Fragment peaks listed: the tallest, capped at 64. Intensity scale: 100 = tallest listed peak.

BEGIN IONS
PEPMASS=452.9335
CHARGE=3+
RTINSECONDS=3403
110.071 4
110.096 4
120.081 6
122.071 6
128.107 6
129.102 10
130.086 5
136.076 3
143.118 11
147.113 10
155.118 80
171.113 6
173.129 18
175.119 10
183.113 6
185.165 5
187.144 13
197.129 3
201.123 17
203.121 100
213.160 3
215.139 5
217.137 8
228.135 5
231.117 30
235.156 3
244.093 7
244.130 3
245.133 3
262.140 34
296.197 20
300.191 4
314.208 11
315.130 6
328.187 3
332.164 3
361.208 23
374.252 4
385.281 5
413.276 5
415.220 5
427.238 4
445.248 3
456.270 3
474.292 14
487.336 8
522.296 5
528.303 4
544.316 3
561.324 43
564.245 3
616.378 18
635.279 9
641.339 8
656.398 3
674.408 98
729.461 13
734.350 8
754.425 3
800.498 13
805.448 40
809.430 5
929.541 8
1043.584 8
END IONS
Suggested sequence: VTINEAIEIAKR
Match probability: 0.60
Could also be: VTLNEAIEIAKR (prob. 0.40)
I/L variants: identical fragment masses.
Peak annotations for the leading candidate: {"173.129": "a(2)", "175.119": "y(1)", "183.113": "b(2)-H2O", "201.123": "b(2)", "296.197": "b(3)-H2O", "314.208": "b(3)", "374.252": "y(3)", "456.270": "y(8)-H2O^2", "487.336": "y(4)", "522.296": "y(9)^2", "616.378": "y(5)", "729.461": "y(6)", "800.498": "y(7)", "929.541": "y(8)", "1043.584": "y(9)"}
Probably mixed in: VMLSLVDK [z=2] - y(1) 147.113, b(2) 231.117, y(2) 262.140, y(3) 361.208, y(4) 474.292, b(5) 544.316, y(5) 561.324, y(6) 674.408, y(7) 805.448

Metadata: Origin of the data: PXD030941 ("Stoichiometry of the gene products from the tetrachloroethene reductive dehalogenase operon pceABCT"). Source organism: Dehalobacter restrictus. The digest was prepared with trypsin. Precursors were fragmented using HCD; instrument: Orbitrap Exploris 480.